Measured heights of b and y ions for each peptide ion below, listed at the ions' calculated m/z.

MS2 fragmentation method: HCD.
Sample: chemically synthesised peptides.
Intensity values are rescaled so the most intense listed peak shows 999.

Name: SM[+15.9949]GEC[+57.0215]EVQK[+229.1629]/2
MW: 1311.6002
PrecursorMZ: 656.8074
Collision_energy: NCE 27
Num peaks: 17
235.075 330 b2
292.096 80 b3
376.276 549 y1
421.139 360 b4
446.742 70 y5++
504.334 999 y2
539.774 90 y7++
581.169 80 b5
603.403 480 y3
613.291 60 y8++
710.212 120 b6
732.445 230 y4
809.280 170 b7
892.476 460 y5
937.339 50 b8
1021.519 60 y6
1078.540 420 y7

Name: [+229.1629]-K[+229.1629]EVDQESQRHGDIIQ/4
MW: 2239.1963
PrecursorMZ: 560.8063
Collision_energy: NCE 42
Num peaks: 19
147.076 230 y1
260.160 30 y2
294.218 20 b1++
358.739 100 b2++
408.273 40 b3++
465.787 300 b4++
520.291 50 b9+++
529.816 50 b5++
565.977 20 b10+++
584.985 40 b11+++
587.428 10 b1
594.337 70 b6++
623.327 999 b12+++
637.853 20 b7++
661.022 40 b13+++
701.883 20 b8++
779.933 10 b9++
930.566 20 b4
934.487 70 b12++

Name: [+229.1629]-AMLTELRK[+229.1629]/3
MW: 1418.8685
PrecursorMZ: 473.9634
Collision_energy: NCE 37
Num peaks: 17
266.692 30 y2++
301.207 170 b1
323.234 999 y3++
376.276 390 y1
387.755 20 y4++
432.248 320 b2
438.279 30 y5++
494.821 50 y6++
522.807 70 b7++
545.332 320 b3
560.341 120 y7++
645.461 10 y3
646.380 260 b4
775.422 390 b5
875.551 30 y5
888.506 50 b6
988.635 20 y6

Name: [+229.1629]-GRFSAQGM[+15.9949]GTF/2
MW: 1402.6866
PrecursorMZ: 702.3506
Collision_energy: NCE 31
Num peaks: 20
166.086 431 y1
267.134 372 y2
287.192 39 b1
324.155 78 y3
374.719 98 b5++
438.748 392 b6++
443.293 137 b2
467.259 392 b7++
528.212 78 y5
540.777 450 b8++
569.287 470 b9++
590.361 59 b3
619.811 999 b10++
677.393 137 b4
748.430 255 b5
876.489 411 b6
933.510 294 b7
1080.546 98 b8
1137.567 59 b9
1238.615 39 b10

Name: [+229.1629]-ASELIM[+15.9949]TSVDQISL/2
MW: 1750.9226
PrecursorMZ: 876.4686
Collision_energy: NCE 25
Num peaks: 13
332.218 159 y3
517.282 114 b3
575.304 68 y5
630.366 250 b4
743.450 999 b5
761.404 91 y7
890.485 840 b6
991.533 477 b7
1009.487 91 y9
1078.565 454 b8
1177.634 590 b9
1292.661 431 b10
1420.719 500 b11

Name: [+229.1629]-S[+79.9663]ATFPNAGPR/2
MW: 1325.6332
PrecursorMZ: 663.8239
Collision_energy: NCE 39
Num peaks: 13
175.119 629 y1
272.172 270 y2
329.193 300 y3
397.169 370 b1
400.230 340 y4
468.206 70 b2
514.273 110 y5
611.326 999 y6
716.322 110 b4
758.394 370 y7
859.442 290 y8
927.417 60 b6
930.479 470 y9